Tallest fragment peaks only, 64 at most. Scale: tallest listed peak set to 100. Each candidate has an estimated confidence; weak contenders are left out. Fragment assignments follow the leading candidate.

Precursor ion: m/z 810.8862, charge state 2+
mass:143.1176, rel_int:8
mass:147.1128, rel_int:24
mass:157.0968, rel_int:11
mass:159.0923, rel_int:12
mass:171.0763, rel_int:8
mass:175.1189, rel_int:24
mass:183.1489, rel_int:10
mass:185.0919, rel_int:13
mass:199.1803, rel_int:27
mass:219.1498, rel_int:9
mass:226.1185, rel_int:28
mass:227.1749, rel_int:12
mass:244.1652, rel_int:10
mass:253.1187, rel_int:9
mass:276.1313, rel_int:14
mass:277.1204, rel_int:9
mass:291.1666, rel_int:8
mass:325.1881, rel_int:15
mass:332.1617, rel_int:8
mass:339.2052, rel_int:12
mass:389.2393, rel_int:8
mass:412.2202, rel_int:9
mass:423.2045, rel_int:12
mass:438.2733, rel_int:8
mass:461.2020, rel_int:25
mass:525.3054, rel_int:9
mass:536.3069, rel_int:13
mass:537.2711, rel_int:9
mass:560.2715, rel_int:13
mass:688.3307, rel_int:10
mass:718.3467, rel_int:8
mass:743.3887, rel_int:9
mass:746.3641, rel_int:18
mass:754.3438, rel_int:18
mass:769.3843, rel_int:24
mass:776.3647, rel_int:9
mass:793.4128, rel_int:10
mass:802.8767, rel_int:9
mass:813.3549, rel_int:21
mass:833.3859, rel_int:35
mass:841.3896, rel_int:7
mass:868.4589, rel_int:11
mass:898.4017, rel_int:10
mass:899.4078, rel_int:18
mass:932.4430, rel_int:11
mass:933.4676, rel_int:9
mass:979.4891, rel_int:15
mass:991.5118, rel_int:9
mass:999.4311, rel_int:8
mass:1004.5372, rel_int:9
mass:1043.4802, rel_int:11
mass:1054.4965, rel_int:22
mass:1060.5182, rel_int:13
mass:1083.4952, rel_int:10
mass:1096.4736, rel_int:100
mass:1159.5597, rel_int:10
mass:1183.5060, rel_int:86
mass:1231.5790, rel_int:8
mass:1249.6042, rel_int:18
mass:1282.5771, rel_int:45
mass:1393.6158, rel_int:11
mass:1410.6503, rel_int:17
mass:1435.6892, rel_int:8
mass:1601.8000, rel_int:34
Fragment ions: y1 +R = 175.1189, y7 = 813.3549, y9 +AD = 999.4311, y10 +P = 1096.4736, y11 +S = 1183.5060, y12 +V = 1282.5771, y13 +Q = 1410.6503, y14++ +P = 754.3438, b3 +LPQ = 339.2052, b4 +V = 438.2733, b5 +S = 525.3054, y13-NH3 = 1393.6158, a2 = 183.1489, internal-PQV = 325.1881, internal-PQVS = 412.2202
Best hit: LPQVSPADSGEYVCR
Certainty: high, 99%
Alternatives: n/a
PTMs: none; Calculated mass: 1619.7614 Da; Matched intensity: 38%; Protein match: Basement membrane-specific heparan sulfate proteoglycan core protein (HSPG2, P98160); Location: 2104-2118; Protein's organism: Homo sapiens; Measured neutral mass: 1619.758 Da; Residues the ladder does not order: A7-D8, S9-C14

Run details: The material is from Homo sapiens. Sample conditions: material: laser-microdissected glomeruli (FFPE kidney biopsy); clinical group: dense deposit disease. Digestion of the proteins employed trypsin.